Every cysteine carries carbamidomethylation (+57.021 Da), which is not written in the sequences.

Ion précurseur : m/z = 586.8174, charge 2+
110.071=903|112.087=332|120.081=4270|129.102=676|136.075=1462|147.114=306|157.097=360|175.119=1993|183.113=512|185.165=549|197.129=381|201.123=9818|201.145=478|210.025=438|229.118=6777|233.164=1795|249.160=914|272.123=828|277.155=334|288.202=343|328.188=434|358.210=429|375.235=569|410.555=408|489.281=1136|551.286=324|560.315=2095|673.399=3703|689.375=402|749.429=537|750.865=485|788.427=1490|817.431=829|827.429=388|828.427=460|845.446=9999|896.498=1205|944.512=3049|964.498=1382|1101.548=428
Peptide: DLVGDLANSIR (secure)
Modified residues: none | Elemental formula: C49H85N15O18 | Backbone bonds with an ion: 9 of 10 | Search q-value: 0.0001 | Source protein: alpha-L-fucosidase (DPMN_005268, A0A9D4MPY1)
Marked peaks:
110.071=903 [n/a]|112.087=332 [R-NH3 immonium]|120.081=4270 [n/a]|129.102=676 [internal-VG-CO]|136.075=1462 [n/a]|147.114=306 [n/a]|157.097=360 [internal-VG]|175.119=1993 [y1]|183.113=512 [n/a]|185.165=549 [n/a]|197.129=381 [n/a]|201.123=9818 [a2]|201.145=478 [n/a]|210.025=438 [n/a]|229.118=6777 [b2]|233.164=1795 [n/a]|249.160=914 [n/a]|272.123=828 [internal-VGD]|277.155=334 [n/a]|288.202=343 [y2]|328.188=434 [b3]|358.210=429 [y3-NH3]|375.235=569 [y3]|410.555=408 [n/a]|489.281=1136 [y4]|551.286=324 [n/a]|560.315=2095 [y5]|673.399=3703 [y6]|689.375=402 [n/a]|749.429=537 [n/a]|750.865=485 [n/a]|788.427=1490 [y7]|817.431=829 [n/a]|827.429=388 [y8-H2O]|828.427=460 [y8-NH3]|845.446=9999 [y8]|896.498=1205 [n/a]|944.512=3049 [y9]|964.498=1382 [n/a]|1101.548=428 [n/a]

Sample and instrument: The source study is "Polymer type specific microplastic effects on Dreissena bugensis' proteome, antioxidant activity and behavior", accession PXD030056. This one is from Dreissena rostriformis bugensis. Sample conditions: material: digestive gland. For digestion, trypsin was used. Source instrument: Q Exactive HF-X.